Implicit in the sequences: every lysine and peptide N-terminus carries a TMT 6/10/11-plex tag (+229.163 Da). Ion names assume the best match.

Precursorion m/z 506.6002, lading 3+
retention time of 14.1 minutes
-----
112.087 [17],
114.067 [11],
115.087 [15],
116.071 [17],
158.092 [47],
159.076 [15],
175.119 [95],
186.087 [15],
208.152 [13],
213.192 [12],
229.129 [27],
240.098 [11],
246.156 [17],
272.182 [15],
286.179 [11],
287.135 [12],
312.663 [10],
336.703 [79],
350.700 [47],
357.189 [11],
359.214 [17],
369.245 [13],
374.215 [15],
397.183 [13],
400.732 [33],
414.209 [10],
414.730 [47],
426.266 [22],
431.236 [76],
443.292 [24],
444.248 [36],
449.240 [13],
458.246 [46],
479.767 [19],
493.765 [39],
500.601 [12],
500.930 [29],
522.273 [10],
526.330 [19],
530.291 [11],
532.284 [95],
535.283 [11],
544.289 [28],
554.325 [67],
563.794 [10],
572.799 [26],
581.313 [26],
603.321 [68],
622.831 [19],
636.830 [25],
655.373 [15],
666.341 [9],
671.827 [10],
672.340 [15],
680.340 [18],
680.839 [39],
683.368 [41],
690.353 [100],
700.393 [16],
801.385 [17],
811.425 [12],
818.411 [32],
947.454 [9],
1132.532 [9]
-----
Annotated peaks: y(1) +R at 175.119; y(2) +A at 246.156; y(3) +Q at 374.215; y(4) +G at 431.236; y(5) +T at 532.284; y(6) +A at 603.321; y(7) +S at 690.353; y(8) +Q at 818.411; y(9) +E at 947.454; y(11) +GQ at 1132.532; b(2) +RG at 443.292; b(3)^2+ +Q at 286.179; b(4) +E at 700.393; b(4)^2+ at 350.700; b(5)^2+ +Q at 414.730; b(6)^2+ +S at 458.246; b(7)^2+ +A at 493.765; b(8)^2+ +T at 544.289; b(9)^2+ +G at 572.799; b(10)^2+ +Q at 636.830; y(1)-NH3 at 158.092; y(2)-NH3 at 229.129; y(3)-NH3 at 357.189; y(4)-NH3 at 414.209; y(8)-NH3 at 801.385; b(2)-NH3 at 426.266; b(3)-NH3 at 554.325; b(4)-NH3 at 683.368; b(5)-NH3 at 811.425; b(6)-H2O^2+ at 449.240; b(8)-H2O^2+ at 535.283; b(9)-H2O^2+ at 563.794; precursor-H2O^3+ at 500.601; precursor-NH3^3+ at 500.930; internal SA at 159.076; internal GQ at 186.087; internal QSA at 287.135; immonium R-NH3 at 112.087
Putative IDs:
1. RGQEQSATGQAR: 99%
Chemical formula: C57[13C]4H105N22[15N]O22
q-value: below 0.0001
Species: Equus caballus
Measured neutral mass: 1516.779 Da
Order not fixed by the main ion series: none

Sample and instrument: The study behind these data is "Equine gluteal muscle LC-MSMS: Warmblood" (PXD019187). Species: Equus caballus. Conditions of this sample: strain: Warmblood; material: gluteus medius muscle; mixed groups: myofibrillar myopathy and control horses in one TMT10 set; extract: RIPA buffer protein extract, tryptic peptides. The digesting enzyme was trypsin. MS/MS acquired on Q Exactive HF.